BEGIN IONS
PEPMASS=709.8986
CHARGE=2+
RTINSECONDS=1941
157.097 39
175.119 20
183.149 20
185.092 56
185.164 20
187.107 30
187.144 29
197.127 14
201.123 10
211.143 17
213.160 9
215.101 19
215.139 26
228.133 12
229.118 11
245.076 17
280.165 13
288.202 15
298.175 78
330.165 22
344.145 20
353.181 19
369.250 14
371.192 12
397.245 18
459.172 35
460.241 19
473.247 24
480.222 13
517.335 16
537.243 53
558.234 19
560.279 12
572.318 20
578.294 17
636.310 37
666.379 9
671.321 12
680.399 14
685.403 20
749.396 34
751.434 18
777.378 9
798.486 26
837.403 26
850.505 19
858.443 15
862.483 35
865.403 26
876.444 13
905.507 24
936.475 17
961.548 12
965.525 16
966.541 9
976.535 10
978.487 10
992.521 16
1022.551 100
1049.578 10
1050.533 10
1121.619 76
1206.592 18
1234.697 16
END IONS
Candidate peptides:
1. SPIVGDVAYGTLVK: 99%
Mods: none | Calculated monoisotopic mass: 1417.7817 Da | Precursor mass error: +0.7 ppm | Explained intensity: 36% | Cleavages seen: 9 of 13 | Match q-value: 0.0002 | Order taken from the database: G10-K14
Ions assigned:
m/z 517.335: y5+
m/z 680.399: y6+
m/z 751.434: y7+
m/z 850.505: y8+
m/z 965.525: y9+
m/z 1022.551: y10+
m/z 1121.619: y11+
m/z 1234.697: y12+
m/z 666.379: y13++
m/z 185.092: b2+
m/z 298.175: b3+
m/z 397.245: b4+
m/z 280.165: b3-H2O+
m/z 157.097: a2+
m/z 369.250: a4+
m/z 371.192: internal VGDV

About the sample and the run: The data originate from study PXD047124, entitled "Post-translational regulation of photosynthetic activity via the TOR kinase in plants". Material from Nicotiana benthamiana was analysed. Sample conditions: material: leaf; treatment: biotin labelling; time: 2 h; extract: streptavidin enrichment of biotinylated proteins. Protease used: trypsin. The peptide ions were fragmented by HCD; the mass spectrometer was Q Exactive.